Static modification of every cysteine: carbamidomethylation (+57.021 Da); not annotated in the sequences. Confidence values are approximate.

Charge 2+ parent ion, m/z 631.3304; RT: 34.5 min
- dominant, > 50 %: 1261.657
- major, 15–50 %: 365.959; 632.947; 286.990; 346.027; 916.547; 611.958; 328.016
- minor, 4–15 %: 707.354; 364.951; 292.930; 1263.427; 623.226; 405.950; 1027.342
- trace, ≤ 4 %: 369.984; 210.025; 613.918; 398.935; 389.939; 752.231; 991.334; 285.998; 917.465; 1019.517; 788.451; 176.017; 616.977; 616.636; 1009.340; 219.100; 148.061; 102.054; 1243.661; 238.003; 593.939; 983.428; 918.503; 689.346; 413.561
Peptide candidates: {"ELAGQKYEAPR": "60%"}
Interpreted peaks: 1261.657 [parent], 1019.517 [y9], 102.054 [a1]

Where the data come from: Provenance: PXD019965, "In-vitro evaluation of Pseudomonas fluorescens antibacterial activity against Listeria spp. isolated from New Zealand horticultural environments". Source species: Pseudomonas fluorescens. Experimental condition: material: cells; medium: BHI broth; time: 24 h growth; extract: whole-cell lysate, tryptic digest. Digestion was done with trypsin. Data acquired on TripleTOF 6600.